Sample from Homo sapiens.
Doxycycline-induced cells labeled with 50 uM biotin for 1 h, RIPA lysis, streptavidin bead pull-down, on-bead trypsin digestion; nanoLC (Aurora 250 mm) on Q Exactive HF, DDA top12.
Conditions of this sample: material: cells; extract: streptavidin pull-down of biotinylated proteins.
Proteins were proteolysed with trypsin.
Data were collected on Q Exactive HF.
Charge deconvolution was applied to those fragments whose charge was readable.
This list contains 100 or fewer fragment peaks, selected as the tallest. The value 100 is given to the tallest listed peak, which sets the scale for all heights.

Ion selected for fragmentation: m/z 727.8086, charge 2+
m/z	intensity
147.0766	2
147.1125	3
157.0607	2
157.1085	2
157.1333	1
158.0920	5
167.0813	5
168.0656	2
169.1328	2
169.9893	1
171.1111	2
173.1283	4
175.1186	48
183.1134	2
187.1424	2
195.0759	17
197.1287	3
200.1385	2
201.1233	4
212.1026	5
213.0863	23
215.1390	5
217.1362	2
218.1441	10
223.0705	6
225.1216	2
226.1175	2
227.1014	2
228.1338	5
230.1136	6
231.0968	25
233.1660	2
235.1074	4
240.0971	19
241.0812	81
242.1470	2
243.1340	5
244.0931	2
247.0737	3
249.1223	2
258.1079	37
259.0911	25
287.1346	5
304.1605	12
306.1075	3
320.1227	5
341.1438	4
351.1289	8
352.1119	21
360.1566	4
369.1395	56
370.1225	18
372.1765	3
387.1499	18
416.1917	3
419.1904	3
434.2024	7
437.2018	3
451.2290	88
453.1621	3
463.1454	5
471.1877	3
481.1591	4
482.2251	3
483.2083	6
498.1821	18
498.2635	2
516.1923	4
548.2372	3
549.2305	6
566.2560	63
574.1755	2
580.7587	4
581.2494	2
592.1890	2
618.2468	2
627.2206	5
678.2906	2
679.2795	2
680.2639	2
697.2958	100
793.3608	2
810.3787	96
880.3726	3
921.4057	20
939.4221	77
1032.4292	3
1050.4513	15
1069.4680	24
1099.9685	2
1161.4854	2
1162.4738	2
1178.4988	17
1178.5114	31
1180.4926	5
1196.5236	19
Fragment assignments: 157.1085 -> y1-H2O, 158.0920 -> y1-NH3, 175.1186 -> y1, 215.1390 -> internal EL-CO, 225.1216 -> internal EL-H2O, 230.1136 -> internal EQ-CO, 231.0968 -> a2, 240.0971 -> internal EQ-H2O, 241.0812 -> b2-H2O, 243.1340 -> internal EL, 247.0737 -> internal MD, 258.1079 -> internal EQ, 259.0911 -> b2, 287.1346 -> y2-NH3, 304.1605 -> y2, 360.1566 -> internal LMD, 369.1395 -> b3-H2O, 370.1225 -> b3-NH3, 372.1765 -> internal EEL, 387.1499 -> b3, 434.2024 -> y3-NH3, 451.2290 -> y3, 498.1821 -> b4-H2O, 516.1923 -> b4, 549.2305 -> y4-NH3, 566.2560 -> y4, 627.2206 -> b5-H2O, 679.2795 -> y5-H2O, 680.2639 -> y5-NH3, 697.2958 -> y5, 793.3608 -> y6-NH3, 810.3787 -> y6, 921.4057 -> y7-H2O, 939.4221 -> y7, 1050.4513 -> y8-H2O, 1178.5114 -> y9-H2O, 1196.5236 -> y9
Top candidate: EEQEELMDFER
Match confidence: high, 99%
Modifications: none | Elemental formula: C60H91N15O25S | Calculated monoisotopic mass: 1453.6031 Da | Explained intensity: 78% | Backbone bonds with an ion: 9 of 10 | Protein: U4/U6.U5 tri-snRNP-associated protein 1 (SART1, O43290) | Precursor neutral mass: 1453.603 Da | Residues the ladder does not order: none